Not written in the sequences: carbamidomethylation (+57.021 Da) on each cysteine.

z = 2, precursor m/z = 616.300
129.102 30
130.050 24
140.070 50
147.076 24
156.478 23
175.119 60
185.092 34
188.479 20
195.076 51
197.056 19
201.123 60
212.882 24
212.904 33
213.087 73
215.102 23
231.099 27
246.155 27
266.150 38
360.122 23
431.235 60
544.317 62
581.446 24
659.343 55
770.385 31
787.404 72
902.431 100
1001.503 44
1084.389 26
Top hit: ETVDQDINAAR
Match probability: 99%
Could also be: none found
Mods: none
Monoisotopic mass: 1230.5840 Da
Bond coverage: 8 of 10
Organism: Acinetobacter junii
Measured neutral mass: 1230.585 Da
Peak annotations: 175.119 [y_1] | 201.123 [internal-TV] | 213.087 [b_2-H2O] | 215.102 [internal-VD] | 231.099 [b_2] | 246.155 [y_2] | 431.235 [y_4] | 544.317 [y_5] | 659.343 [y_6] | 770.385 [y_7-NH3] | 787.404 [y_7] | 902.431 [y_8] | 1001.503 [y_9]

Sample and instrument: Lysis at 99 °C in method-specific buffer, TCA precipitation, acetone washes, urea resuspension, FASP trypsin digestion, C18 desalting; nanoLC on PepMap C18 (98 min gradient), Q Exactive HF, DDA top-20 HCD. The sample was digested using trypsin. The measurements were made on Q Exactive HF.